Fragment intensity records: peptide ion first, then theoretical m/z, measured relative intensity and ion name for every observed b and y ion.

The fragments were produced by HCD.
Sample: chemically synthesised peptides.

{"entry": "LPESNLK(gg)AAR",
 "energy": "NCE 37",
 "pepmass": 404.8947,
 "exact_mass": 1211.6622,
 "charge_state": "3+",
 "masses": [1002.533,873.490,786.458,672.415,654.346,559.331,541.262,484.264,427.219,340.187,336.711,317.193,246.156,211.144,175.119],
 "heights": [27,35,10,16,2,34,17,3,2,3,4,100,24,4,55],
 "annotation": ["y8","y7","y6","y5","b6","y4","b5","b8²⁺","b4","b3","y5²⁺","y3","y2","b2","y1"]}

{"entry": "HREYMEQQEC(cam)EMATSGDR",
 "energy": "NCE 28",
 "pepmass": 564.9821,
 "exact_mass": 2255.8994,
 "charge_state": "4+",
 "masses": [1231.516,1102.474,974.415,866.367,861.837,846.356,826.319,760.798,737.325,717.314,696.277,616.262,606.284,586.273,551.740,535.247,487.711,434.199,423.682,411.177,369.166,359.160,347.167,268.127,217.603,175.119],
 "heights": [2,1,5,5,8,6,22,100,20,4,23,50,59,2,30,69,16,37,5,7,1,4,15,8,2,9],
 "annotation": ["b9","b8","b7","y8","b13²⁺","b6","b12²⁺","b11²⁺","y7","b5","b10²⁺","b9²⁺","y6","b4","b8²⁺","y5","b7²⁺","y4","b6²⁺","b9³⁺","y7²⁺","b5²⁺","y3","y5²⁺","y4²⁺","y1"]}

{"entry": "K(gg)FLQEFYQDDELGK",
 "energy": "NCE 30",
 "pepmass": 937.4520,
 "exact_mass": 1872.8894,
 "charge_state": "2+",
 "masses": [1670.770,1631.759,1557.686,1484.690,1428.643,1371.606,1313.616,1243.548,1198.589,1114.505,1070.531,967.437,907.467,804.373,779.346,760.399,714.825,676.315,631.356,561.288,503.298,446.261,390.214,317.218,204.134,147.113],
 "heights": [5,12,5,57,4,38,2,57,6,66,13,68,21,41,2,25,2,42,25,38,100,29,60,41,68,14],
 "annotation": ["b12","y13","b11","y12","b10","y11","b9","y10","b8","y9","b7","y8","b6","y7","b11²⁺","b5","b10²⁺","y6","b4","y5","b3","y4","b2","y3","y2","y1"]}

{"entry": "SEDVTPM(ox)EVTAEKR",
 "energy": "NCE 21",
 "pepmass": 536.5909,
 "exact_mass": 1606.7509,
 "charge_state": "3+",
 "masses": [760.867,696.345,638.832,604.341,589.298,538.774,532.225,431.177,332.109,217.082],
 "heights": [2,100,17,2,38,29,3,5,12,33],
 "annotation": ["y13²⁺","y12²⁺","y11²⁺","y5","y10²⁺","y9²⁺","b5","b4","b3","b2"]}

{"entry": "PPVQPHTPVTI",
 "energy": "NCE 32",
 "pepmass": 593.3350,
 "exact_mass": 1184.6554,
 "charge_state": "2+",
 "masses": [1088.610,1054.568,991.557,953.520,764.430,757.399,667.377,656.352,544.809,530.318,527.788,519.293,477.264,429.271,427.730,422.240,379.203,332.218,328.679,294.181,233.150,195.113,132.102],
 "heights": [6,5,3,24,10,100,3,51,4,8,23,27,70,34,35,62,89,3,30,12,74,4,16],
 "annotation": ["y10","b10","y9","b9","y7","b7","y6","b6","y10²⁺","y5","b10²⁺","b5","b9²⁺","y4","b8²⁺","b4","b7²⁺","y3","b6²⁺","b3","y2","b2","y1"]}

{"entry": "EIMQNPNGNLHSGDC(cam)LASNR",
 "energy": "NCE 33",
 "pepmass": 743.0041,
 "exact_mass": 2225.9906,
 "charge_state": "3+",
 "masses": [1400.634,1229.569,1116.485,992.939,979.426,927.419,892.394,863.390,806.368,757.842,720.346,713.329,700.820,616.276,560.315,558.746,447.231,376.194,243.134,175.119],
 "heights": [2,7,27,9,46,2,23,27,100,14,20,2,10,2,2,11,8,9,26,9],
 "annotation": ["y13","y11","y10","y18²⁺","y9","y17²⁺","y8","y16²⁺","y15²⁺","y14²⁺","y6","b6","y13²⁺","b5","y5","y10²⁺","y4","y3","b2","y1"]}

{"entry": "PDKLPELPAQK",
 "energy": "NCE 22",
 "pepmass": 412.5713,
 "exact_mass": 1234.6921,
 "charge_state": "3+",
 "masses": [961.535,895.525,793.445,782.441,685.388,680.361,569.827,556.345,545.301,512.313,481.271,454.266,448.266,445.753,443.261,397.226,391.724,346.208,341.182,340.684,278.676,276.163,275.171,222.134,213.087,147.113],
 "heights": [1,2,14,8,4,14,18,14,4,3,6,10,2,3,100,59,10,6,17,35,4,4,4,39,2,6],
 "annotation": ["b9","y8","b7","y7","y6","b6","y10²⁺","y5","b10²⁺","y9²⁺","b9²⁺","b4","y8²⁺","b8²⁺","y4","b7²⁺","y7²⁺","y3","b3","b6²⁺","y5²⁺","b5²⁺","y2","y4²⁺","b2","y1"]}

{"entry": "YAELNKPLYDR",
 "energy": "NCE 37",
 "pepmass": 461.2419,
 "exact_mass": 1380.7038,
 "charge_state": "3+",
 "masses": [1018.568,905.484,791.441,663.346,609.828,566.293,509.788,453.209,396.224,364.150,332.177,290.146,235.108,175.119],
 "heights": [3,11,9,100,2,13,1,12,3,3,4,4,13,29],
 "annotation": ["y8","y7","y6","y5","y10²⁺","y4","y8²⁺","y3","y6²⁺","b3","y5²⁺","y2","b2","y1"]}

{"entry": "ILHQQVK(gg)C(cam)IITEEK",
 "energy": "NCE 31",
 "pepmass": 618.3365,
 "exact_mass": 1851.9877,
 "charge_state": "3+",
 "masses": [1134.582,961.558,892.444,870.459,813.917,732.414,719.420,620.352,619.330,617.840,567.795,561.298,506.246,492.293,481.283,405.198,364.234,276.155,227.175,147.113],
 "heights": [17,13,72,15,34,35,45,50,100,16,26,16,64,12,12,10,20,27,9,24],
 "annotation": ["y8","b7","y7","y13²⁺","y12²⁺","y6","b6","b5","y5","b9²⁺","y8²⁺","b8²⁺","y4","b4","b7²⁺","y3","b3","y2","b2","y1"]}